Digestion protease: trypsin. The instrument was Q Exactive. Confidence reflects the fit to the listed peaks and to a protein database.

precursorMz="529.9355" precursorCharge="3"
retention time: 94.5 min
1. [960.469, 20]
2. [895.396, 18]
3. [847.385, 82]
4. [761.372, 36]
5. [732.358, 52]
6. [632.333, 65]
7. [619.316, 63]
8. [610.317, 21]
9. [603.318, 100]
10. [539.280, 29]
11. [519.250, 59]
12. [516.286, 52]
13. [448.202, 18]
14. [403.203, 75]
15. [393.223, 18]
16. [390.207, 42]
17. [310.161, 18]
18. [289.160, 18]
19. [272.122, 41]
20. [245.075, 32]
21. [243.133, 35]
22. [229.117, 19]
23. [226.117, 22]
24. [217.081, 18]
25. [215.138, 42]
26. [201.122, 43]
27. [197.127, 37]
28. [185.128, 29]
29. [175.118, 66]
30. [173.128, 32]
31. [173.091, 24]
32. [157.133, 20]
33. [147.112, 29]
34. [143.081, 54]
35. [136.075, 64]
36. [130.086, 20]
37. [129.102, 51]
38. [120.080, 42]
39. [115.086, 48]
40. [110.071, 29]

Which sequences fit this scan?
1) AAELATALDESLNNR (near certain)

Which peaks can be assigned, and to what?
115.086 → a2
143.081 → b2
157.133 → LA-CO internal
173.091 → AT internal
173.128 → SL-CO internal
175.118 → y1
185.128 → LA internal
201.122 → SL internal
215.138 → EL-CO internal
217.081 → ES internal
229.117 → LD internal
243.133 → EL internal
245.075 → DE internal
272.122 → b3
289.160 → y2
403.203 → y3
516.286 → y4
539.280 → b6-H2O
603.318 → y5
610.317 → b7-H2O
732.358 → y6
847.385 → y7
960.469 → y8
Likely co-fragmented peptide: QIQTLEIELESQR (3+, m/z 529.62): y3 390.207, y4 519.250, y5 632.333, y6 761.372